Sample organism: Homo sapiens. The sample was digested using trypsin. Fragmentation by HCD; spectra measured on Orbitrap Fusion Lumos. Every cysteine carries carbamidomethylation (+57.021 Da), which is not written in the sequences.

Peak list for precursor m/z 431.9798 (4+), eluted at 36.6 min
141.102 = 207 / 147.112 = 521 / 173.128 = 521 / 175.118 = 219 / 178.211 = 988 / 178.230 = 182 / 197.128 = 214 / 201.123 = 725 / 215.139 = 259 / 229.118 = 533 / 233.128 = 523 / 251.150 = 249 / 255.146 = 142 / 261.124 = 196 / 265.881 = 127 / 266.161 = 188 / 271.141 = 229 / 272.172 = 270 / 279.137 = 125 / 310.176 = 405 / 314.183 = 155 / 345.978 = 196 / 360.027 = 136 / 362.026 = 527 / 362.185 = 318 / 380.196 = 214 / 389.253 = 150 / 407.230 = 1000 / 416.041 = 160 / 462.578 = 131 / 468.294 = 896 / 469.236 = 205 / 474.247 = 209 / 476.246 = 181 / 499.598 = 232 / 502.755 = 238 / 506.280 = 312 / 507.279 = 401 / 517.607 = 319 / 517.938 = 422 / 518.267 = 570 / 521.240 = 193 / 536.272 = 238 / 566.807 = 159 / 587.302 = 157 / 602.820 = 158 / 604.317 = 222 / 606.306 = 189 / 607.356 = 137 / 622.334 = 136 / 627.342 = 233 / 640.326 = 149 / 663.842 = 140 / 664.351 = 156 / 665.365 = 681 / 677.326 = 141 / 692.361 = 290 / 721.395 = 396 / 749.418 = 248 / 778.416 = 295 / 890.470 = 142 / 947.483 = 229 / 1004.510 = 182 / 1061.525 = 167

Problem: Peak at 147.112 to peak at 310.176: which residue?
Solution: They sit 163.064 apart, and that matches tyrosine (Y) (residue mass 163.063).

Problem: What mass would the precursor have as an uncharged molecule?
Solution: 1723.890 Da, calculated as (m/z − 1.00728) × 4.

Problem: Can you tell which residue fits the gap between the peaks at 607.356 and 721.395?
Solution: Peak-to-peak difference 114.039; matches asparagine (N), residue mass 114.043.

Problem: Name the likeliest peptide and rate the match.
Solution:
1. VELHKNPEK(gg)EPYK	98%

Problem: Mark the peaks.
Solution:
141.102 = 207 unknown / 147.112 = 521 y(1) / 173.128 = 521 unknown / 175.118 = 219 unknown / 178.211 = 988 unknown / 178.230 = 182 unknown / 197.128 = 214 unknown / 201.123 = 725 a(2) / 215.139 = 259 unknown / 229.118 = 533 b(2) / 233.128 = 523 unknown / 251.150 = 249 unknown / 255.146 = 142 unknown / 261.124 = 196 unknown / 265.881 = 127 unknown / 266.161 = 188 unknown / 271.141 = 229 unknown / 272.172 = 270 unknown / 279.137 = 125 unknown / 310.176 = 405 y(2) / 314.183 = 155 unknown / 345.978 = 196 unknown / 360.027 = 136 unknown / 362.026 = 527 unknown / 362.185 = 318 unknown / 380.196 = 214 unknown / 389.253 = 150 unknown / 407.230 = 1000 y(3) / 416.041 = 160 unknown / 462.578 = 131 unknown / 468.294 = 896 unknown / 469.236 = 205 unknown / 474.247 = 209 b(8)^2+ / 476.246 = 181 unknown / 499.598 = 232 y(11)^3+ / 502.755 = 238 y(7)^2+ / 506.280 = 312 unknown / 507.279 = 401 unknown / 517.607 = 319 unknown / 517.938 = 422 unknown / 518.267 = 570 y(4)-H2O / 521.240 = 193 unknown / 536.272 = 238 y(4) / 566.807 = 159 unknown / 587.302 = 157 unknown / 602.820 = 158 unknown / 604.317 = 222 unknown / 606.306 = 189 unknown / 607.356 = 137 b(5) / 622.334 = 136 unknown / 627.342 = 233 unknown / 640.326 = 149 unknown / 663.842 = 140 unknown / 664.351 = 156 unknown / 665.365 = 681 unknown / 677.326 = 141 unknown / 692.361 = 290 y(10)^2+ / 721.395 = 396 b(6) / 749.418 = 248 unknown / 778.416 = 295 y(5) / 890.470 = 142 unknown / 947.483 = 229 b(8) / 1004.510 = 182 y(7) / 1061.525 = 167 unknown

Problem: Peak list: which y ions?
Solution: y1, y2, y3, y4, y5, y7, y10 and y11.

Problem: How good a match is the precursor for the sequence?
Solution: With a calculated m/z of 431.9796, the error comes to +0.4 ppm.